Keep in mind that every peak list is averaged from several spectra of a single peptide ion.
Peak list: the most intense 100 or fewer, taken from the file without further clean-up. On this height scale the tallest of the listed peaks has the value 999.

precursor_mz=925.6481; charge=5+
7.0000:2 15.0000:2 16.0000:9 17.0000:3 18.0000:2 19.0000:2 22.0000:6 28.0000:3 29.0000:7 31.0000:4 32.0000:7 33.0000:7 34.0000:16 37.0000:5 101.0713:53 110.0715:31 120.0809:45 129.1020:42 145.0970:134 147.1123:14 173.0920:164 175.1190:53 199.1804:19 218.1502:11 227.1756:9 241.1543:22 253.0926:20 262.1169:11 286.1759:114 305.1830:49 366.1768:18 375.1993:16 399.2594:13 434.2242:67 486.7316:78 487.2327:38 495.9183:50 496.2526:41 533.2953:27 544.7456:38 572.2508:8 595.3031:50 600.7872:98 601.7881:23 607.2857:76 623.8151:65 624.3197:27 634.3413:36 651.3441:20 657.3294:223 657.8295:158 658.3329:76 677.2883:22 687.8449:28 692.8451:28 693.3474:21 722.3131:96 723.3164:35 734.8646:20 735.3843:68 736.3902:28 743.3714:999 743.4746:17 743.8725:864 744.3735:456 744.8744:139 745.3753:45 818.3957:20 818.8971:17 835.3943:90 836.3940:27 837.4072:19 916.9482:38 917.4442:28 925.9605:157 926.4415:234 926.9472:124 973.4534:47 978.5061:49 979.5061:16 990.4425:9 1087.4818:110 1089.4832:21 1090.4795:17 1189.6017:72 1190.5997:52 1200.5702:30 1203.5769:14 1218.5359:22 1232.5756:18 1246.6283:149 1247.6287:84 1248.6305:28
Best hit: AVIAVMALC(+57.02)SAPVMAAEQGGFSGPSATQSQAGGFQGPNGSVTTVESAK
Assignment confidence: 90%
Elemental formula: C196H315N55O68S3; Matched intensity: 17%; Bonds covered: 13 of 47; Order not fixed by the main ion series: A1-G23, P24-A31, G32-F34, P37-N38, G39-V41
Assignments: 101.0713 is Imm-Q, 120.0809 is Imm-F, 129.1020 is y1-H2O, 147.1123 is y1, 218.1502 is y2, 262.1169 is GGF internal, 305.1830 is y3, 434.2242 is y4, 533.2953 is y5, 595.3031 is y12++, 623.8151 is y13++, 624.3197 is y13++ isotope, 634.3413 is y6, 687.8449 is y14++, 735.3843 is y7, 736.3902 is y7 isotope, 818.3957 is y17++, 818.8971 is y17++ isotope, 978.5061 is y10, 979.5061 is y10 isotope, 1189.6017 is y12, 1190.5997 is y12 isotope, 1203.5769 is y25++, 1246.6283 is y13, 1247.6287 is y13 isotope, 1248.6305 is y13 2nd isotope

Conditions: The sample is from Escherichia coli. Fragmentation: HCD.